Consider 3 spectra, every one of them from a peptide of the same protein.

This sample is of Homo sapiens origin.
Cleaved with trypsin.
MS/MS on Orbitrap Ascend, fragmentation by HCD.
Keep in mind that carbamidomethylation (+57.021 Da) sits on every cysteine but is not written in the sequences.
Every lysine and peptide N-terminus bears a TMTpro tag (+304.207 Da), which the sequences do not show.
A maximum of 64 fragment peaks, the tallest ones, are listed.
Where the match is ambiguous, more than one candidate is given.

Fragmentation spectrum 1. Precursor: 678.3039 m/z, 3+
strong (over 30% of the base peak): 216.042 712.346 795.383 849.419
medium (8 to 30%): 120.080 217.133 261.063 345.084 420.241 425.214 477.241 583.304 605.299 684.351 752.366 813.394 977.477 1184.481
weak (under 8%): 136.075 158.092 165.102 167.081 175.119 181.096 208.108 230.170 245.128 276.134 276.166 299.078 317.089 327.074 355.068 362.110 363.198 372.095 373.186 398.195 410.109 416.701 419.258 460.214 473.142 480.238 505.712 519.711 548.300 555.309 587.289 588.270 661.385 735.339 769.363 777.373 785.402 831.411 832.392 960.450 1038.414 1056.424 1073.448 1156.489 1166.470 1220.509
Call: DYETY[Phospho]QPFQNSTR (98%)
Marked peaks: y1 at 175.119 | y2 at 276.166 | y3 at 363.198 | y4 at 477.241 | y5 at 605.299 | y6 at 752.366 | y7 at 849.419 | y7++ at 425.214 | y8 at 977.477 | y9 at 1220.509 | b1 at 420.241 | b2 at 583.304 | b3 at 712.346 | b4 at 813.394 | b5 at 1056.424 | b6 at 1184.481 | y1-NH3 at 158.092 | y4-NH3 at 460.214 | y5-H2O at 587.289 | y5-NH3 at 588.270 | y6-NH3 at 735.339 | y7-H2O at 831.411 | y7-NH3 at 832.392 | y7-NH3++ at 416.701 | y8-NH3 at 960.450 | y8-H2O++ at 480.238 | b4-H2O at 795.383 | b5-H2O at 1038.414 | b6-H2O at 1166.470 | a2 at 555.309 | a3 at 684.351 | a4 at 785.402 | a6 at 1156.489 | internal PF-CO at 217.133 | internal PF at 245.128 | internal FQ at 276.134 | internal TY[Phospho]-CO at 317.089 | internal TY[Phospho]-H2O at 327.074 | internal TY[Phospho] at 345.084 | internal Y[Phospho]Q at 372.095 | internal QPF at 373.186 | internal TY[Phospho]Q at 473.142 | imm F at 120.080 | imm Y at 136.075 | imm Y(ph) at 216.042

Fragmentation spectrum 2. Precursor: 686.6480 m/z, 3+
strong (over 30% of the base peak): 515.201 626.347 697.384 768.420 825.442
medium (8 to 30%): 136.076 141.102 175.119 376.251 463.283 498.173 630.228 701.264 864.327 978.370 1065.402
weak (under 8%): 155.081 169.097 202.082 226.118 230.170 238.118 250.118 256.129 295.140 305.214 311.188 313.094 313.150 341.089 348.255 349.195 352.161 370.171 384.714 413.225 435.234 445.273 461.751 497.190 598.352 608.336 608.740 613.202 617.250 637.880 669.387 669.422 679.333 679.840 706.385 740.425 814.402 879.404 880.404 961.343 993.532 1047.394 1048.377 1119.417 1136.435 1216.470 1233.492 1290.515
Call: ASYAAGPASNYADPY[Phospho]R (99%)
Marked peaks: y1 at 175.119 | y3 at 515.201 | y4 at 630.228 | y5 at 701.264 | y6 at 864.327 | y7 at 978.370 | y8 at 1065.402 | y9 at 1136.435 | y10 at 1233.492 | y10++ at 617.250 | y11 at 1290.515 | b1 at 376.251 | b2 at 463.283 | b3 at 626.347 | b4 at 697.384 | b5 at 768.420 | b6 at 825.442 | b8 at 993.532 | y3-H2O at 497.190 | y3-NH3 at 498.173 | y4-NH3 at 613.202 | y7-NH3 at 961.343 | y8-H2O at 1047.394 | y8-NH3 at 1048.377 | y9-NH3 at 1119.417 | y10-NH3 at 1216.470 | y10-NH3++ at 608.740 | b2-H2O at 445.273 | b3-H2O at 608.336 | a1 at 348.255 | a3 at 598.352 | a4 at 669.387 | a5 at 740.425 | internal PA-CO at 141.102 | internal GP at 155.081 | internal PA at 169.097 | internal SN at 202.082 | internal AGP at 226.118 | internal PAS-H2O at 238.118 | internal PAS at 256.129 | internal PY[Phospho]-CO at 313.094 | internal GPAS at 313.150 | internal PY[Phospho] at 341.089 | internal PASN at 370.171 | imm Y at 136.076 | tag ion at 305.214

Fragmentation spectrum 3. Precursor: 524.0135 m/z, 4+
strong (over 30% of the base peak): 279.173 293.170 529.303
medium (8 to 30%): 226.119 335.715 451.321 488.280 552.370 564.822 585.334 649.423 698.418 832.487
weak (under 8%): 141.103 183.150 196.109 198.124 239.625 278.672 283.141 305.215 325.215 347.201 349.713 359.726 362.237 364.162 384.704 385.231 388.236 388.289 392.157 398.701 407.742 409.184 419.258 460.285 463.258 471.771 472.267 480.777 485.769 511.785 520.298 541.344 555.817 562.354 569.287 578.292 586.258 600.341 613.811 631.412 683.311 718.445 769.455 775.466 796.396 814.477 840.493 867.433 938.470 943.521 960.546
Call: GGS[Phospho]PLAAPQGGS[Phospho]PTK (99%)
Marked peaks: y1 at 451.321 | y2 at 552.370 | y3 at 649.423 | y3++ at 325.215 | y8++ at 578.292 | y9++ at 613.811 | b1 at 362.237 | b2 at 419.258 | b3 at 586.258 | b4 at 683.311 | b5 at 796.396 | b6 at 867.433 | b7 at 938.470 | y3-H2O at 631.412 | y4-H3PO4 at 718.445 | y4-H3PO4++ at 359.726 | y5-H3PO4 at 775.466 | y5-H3PO4++ at 388.236 | y6-H3PO4 at 832.487 | y7-H3PO4 at 960.546 | y7-H3PO4++ at 480.777 | y8-H3PO4++ at 529.303 | y8-H2O++ at 569.287 | y9-H3PO4++ at 564.822 | y10-H3PO4++ at 600.341 | b3-H3PO4 at 488.280 | b4-H3PO4 at 585.334 | b5-H3PO4 at 698.418 | b6-H3PO4 at 769.455 | b7-H3PO4 at 840.493 | internal PQ-CO at 198.124 | internal PQ at 226.119 | internal PQG at 283.141 | tag ion at 305.215

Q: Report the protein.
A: Catenin delta-2 (CTNND2, Q9UQB3).

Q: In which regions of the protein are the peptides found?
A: GGSPLAAPQGGSPTK (265-279), ASYAAGPASNYADPYR (489-504), DYETYQPFQNSTR (1153-1165).

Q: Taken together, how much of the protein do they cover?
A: 44 of 1225 residues, which is 4%.